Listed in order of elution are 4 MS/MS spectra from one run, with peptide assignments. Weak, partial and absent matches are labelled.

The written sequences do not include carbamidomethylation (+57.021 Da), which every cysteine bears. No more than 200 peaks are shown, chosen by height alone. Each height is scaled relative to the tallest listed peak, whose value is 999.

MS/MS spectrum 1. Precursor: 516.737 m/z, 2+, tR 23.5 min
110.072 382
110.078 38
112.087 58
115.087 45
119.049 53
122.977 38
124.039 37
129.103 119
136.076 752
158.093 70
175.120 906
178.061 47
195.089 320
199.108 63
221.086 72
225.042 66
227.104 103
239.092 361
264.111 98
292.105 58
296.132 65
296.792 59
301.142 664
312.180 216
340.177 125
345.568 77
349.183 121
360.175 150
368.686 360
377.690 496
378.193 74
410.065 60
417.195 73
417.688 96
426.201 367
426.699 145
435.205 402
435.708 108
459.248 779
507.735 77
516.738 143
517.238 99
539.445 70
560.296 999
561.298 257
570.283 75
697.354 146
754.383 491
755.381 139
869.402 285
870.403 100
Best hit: YN[+0.9840]GHTFHR
Est. probability: 99%
Modifications: deamidation on N2 | Molecular formula: C46H61N15O13 | Bond coverage: 7 of 7 | Species: Homo sapiens | Measured neutral mass: 1031.459 Da
Labelled peaks: 175.120 is y(1)+, 312.180 is y(2)+, 459.248 is y(3)+, 560.296 is y(4)+, 697.354 is y(5)+, 349.183 is y(5)++, 754.383 is y(6)+, 377.690 is y(6)++, 869.402 is y(7)+, 435.205 is y(7)++, 158.093 is y(1)-NH3+, 340.177 is y(5)-H2O++, 368.686 is y(6)-H2O++, 426.201 is y(7)-H2O++, 507.735 is precursor-H2O++, 516.738 is precursor++, 195.089 is int(GH), 110.072 is immonium H, 112.087 is immonium R-NH3, 136.076 is immonium Y, 378.193 is y(6)++ iso1, 426.699 is y(7)-H2O++ iso1, 435.708 is y(7)++ iso1, 517.238 is precursor++ iso1, 561.298 is y(4)+ iso1, 755.381 is y(6)+ iso1, 870.403 is y(7)+ iso1

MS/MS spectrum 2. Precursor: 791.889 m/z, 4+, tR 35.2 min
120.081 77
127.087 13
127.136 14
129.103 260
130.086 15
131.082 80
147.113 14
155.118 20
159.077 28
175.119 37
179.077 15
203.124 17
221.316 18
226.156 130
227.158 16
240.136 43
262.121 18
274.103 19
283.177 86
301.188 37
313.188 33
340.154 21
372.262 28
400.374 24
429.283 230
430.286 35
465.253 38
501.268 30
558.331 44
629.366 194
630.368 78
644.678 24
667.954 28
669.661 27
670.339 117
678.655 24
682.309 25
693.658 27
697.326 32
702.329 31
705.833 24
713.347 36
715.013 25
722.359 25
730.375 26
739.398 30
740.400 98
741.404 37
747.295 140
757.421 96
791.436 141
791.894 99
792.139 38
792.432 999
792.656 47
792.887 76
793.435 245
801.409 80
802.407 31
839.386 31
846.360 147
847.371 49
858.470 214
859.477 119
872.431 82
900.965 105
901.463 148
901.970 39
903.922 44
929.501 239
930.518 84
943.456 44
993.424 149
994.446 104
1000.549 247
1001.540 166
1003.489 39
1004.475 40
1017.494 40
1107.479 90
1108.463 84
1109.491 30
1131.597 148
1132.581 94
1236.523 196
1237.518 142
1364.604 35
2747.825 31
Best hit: unassigned
Measured neutral mass: 3163.527 Da

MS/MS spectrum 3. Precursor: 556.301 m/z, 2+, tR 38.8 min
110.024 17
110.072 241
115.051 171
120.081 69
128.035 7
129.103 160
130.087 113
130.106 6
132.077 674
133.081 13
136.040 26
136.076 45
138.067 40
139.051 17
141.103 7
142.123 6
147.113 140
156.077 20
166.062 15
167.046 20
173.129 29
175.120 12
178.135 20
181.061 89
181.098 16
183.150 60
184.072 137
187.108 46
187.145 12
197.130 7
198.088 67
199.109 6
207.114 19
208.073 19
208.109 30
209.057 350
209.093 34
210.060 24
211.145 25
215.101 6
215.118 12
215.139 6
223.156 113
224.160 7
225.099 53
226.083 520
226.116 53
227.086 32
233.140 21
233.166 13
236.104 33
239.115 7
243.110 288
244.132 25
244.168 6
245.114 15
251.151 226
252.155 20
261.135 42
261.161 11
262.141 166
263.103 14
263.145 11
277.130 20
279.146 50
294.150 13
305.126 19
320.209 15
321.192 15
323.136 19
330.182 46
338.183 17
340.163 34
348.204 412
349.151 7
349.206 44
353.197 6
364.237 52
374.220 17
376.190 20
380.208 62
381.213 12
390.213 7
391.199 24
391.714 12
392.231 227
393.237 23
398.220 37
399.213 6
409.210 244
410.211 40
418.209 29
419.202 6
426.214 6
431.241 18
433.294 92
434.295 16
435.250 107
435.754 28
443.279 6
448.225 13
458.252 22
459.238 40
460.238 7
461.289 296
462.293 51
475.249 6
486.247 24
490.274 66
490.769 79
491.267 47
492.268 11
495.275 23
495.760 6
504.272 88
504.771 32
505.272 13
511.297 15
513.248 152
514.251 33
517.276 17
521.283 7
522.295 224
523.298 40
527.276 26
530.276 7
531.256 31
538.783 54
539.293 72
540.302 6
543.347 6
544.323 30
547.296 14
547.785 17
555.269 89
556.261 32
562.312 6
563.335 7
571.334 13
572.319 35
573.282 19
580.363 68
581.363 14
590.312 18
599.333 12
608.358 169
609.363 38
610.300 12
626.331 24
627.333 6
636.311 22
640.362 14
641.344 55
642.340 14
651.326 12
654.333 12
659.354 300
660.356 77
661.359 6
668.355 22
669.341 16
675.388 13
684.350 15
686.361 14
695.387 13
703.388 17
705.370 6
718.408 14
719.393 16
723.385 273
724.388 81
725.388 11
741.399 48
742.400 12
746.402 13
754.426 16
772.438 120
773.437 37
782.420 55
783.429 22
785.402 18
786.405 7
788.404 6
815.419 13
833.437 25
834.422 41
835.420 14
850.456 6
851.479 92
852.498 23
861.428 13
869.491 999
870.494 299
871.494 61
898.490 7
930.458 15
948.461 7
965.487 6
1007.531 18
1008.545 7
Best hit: NQPLHIFDK
Est. probability: 99%
Modifications: none | Molecular formula: C51H78N14O14 | Bond coverage: 7 of 8 | Species: Homo sapiens | Measured neutral mass: 1110.587 Da
Labelled peaks: 147.113 is y(1)+, 262.141 is y(2)+, 409.210 is y(3)+, 522.295 is y(4)+, 659.354 is y(5)+, 330.182 is y(5)++, 772.438 is y(6)+, 869.491 is y(7)+, 435.250 is y(7)++, 243.110 is b(2)+, 340.163 is b(3)+, 590.312 is b(5)+, 703.388 is b(6)+, 850.456 is b(7)+, 965.487 is b(8)+, 129.103 is y(1)-H2O+, 130.087 is y(1)-NH3+, 244.132 is y(2)-H2O+, 245.114 is y(2)-NH3+, 391.199 is y(3)-H2O+, 641.344 is y(5)-H2O+, 754.426 is y(6)-H2O+, 851.479 is y(7)-H2O+, 490.274 is y(8)-H2O++, 490.769 is y(8)-NH3++, 225.099 is b(2)-H2O+, 226.083 is b(2)-NH3+, 323.136 is b(3)-NH3+, 573.282 is b(5)-NH3+, 686.361 is b(6)-NH3+, 833.437 is b(7)-NH3+, 948.461 is b(8)-NH3+, 215.118 is a(2)+, 562.312 is a(5)+, 547.296 is precursor-H2O++, 547.785 is precursor-NH3++, 183.150 is int(PL-CO), 211.145 is int(PL), 223.156 is int(LH-CO), 233.166 is int(IF-CO), 251.151 is int(LH), 261.161 is int(IF), 263.103 is int(FD), 348.204 is int(PLH), 364.237 is int(LHI), 376.190 is int(IFD), 398.220 is int(HIF), 461.289 is int(PLHI), 513.248 is int(HIFD), 608.358 is int(PLHIF), 723.385 is int(PLHIFD), 110.072 is immonium H, 120.081 is immonium F, 130.106 is y(1)-H2O+ iso1, 224.160 is int(LH-CO) iso1, 227.086 is b(2)-NH3+ iso1, 252.155 is int(LH) iso1, 263.145 is y(2)+ iso1, 349.206 is int(PLH) iso1, 410.211 is y(3)+ iso1, 435.754 is y(7)++ iso1, 462.293 is int(PLHI) iso1, 491.267 is y(8)-NH3++ iso1, 514.251 is int(HIFD) iso1, 523.298 is y(4)+ iso1, 609.363 is int(PLHIF) iso1, 660.356 is y(5)+ iso1, 661.359 is y(5)+ iso2, 724.388 is int(PLHIFD) iso1, 725.388 is int(PLHIFD) iso2, 773.437 is y(6)+ iso1, 870.494 is y(7)+ iso1, 871.494 is y(7)+ iso2

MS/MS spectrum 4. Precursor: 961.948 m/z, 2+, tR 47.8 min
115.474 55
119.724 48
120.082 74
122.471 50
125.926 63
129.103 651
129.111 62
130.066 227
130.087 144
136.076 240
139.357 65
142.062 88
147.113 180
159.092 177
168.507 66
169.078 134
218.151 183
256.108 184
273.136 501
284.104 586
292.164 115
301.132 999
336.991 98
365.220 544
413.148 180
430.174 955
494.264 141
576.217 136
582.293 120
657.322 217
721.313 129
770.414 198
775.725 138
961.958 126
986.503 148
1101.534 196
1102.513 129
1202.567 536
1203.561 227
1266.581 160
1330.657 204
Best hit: NWEYKTDTDLYEFAK
Est. probability: 99%
Modifications: none | Molecular formula: C89H123N19O29 | Bond coverage: 12 of 14 | Species: Homo sapiens | Measured neutral mass: 1921.881 Da
Labelled peaks: 147.113 is y(1)+, 218.151 is y(2)+, 365.220 is y(3)+, 494.264 is y(4)+, 657.322 is y(5)+, 770.414 is y(6)+, 986.503 is y(8)+, 1101.534 is y(9)+, 1202.567 is y(10)+, 1330.657 is y(11)+, 301.132 is b(2)+, 430.174 is b(3)+, 1266.581 is b(10)+, 129.103 is y(1)-H2O+, 130.087 is y(1)-NH3+, 284.104 is b(2)-NH3+, 413.148 is b(3)-NH3+, 576.217 is b(4)-NH3+, 273.136 is a(2)+, 292.164 is int(YK), 120.082 is immonium F, 136.076 is immonium Y, 159.092 is immonium W, 1203.561 is y(10)+ iso1

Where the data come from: organism=Homo sapiens. Peptides were fragmented with HCD.